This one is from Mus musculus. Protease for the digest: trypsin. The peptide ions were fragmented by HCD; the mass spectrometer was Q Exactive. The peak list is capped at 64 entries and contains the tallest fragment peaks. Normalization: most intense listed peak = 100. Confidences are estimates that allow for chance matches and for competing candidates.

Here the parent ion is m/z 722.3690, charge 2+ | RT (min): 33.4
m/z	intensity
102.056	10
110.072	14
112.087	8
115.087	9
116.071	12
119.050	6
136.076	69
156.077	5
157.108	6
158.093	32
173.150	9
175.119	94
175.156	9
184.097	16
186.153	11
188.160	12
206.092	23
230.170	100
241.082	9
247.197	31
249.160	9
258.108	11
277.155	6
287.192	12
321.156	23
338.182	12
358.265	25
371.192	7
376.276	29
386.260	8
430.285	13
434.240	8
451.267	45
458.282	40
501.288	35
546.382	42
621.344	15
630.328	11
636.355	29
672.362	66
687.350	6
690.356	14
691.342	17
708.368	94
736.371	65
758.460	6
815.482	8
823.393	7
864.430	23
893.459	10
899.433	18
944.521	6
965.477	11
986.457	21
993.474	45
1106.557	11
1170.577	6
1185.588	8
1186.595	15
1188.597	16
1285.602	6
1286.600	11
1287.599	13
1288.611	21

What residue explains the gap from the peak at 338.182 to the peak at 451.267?
Delta = 113.085; match: leucine or isoleucine (L/I) (residue mass 113.084).

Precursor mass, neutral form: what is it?
1442.723 Da. Working: subtract the proton mass 1.00728 from the m/z, then multiply by 2.

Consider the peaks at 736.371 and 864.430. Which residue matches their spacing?
gap=128.059; residue=glutamine (Q); residue mass=128.059

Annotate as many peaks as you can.
tag ion at 230.170, y1+ at 175.119, y5+ at 708.368, imm. Y at 136.076, b3+ at 736.371, y3+ at 451.267, b5+ at 993.474, b1+ at 458.282, y1-NH3+ at 158.093, y2-NH3+ at 321.156, b4+ at 864.430, y7+ at 986.457, y5-NH3+ at 691.342, b2+ at 621.344, y5-H2O+ at 690.356, a1+ at 430.285, y2+ at 338.182, a5+ at 965.477, internal-QE at 258.108, b6+ at 1106.557, imm. E at 102.056, internal-LY-CO at 249.160, imm. R-NH3 at 112.087, y3-NH3+ at 434.240, internal-QEL at 371.192, y6+ at 823.393, internal-LY at 277.155, y1-H2O+ at 157.108

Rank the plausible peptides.
[TMT6plex]-K[Succinyl]YDQELYR (probable)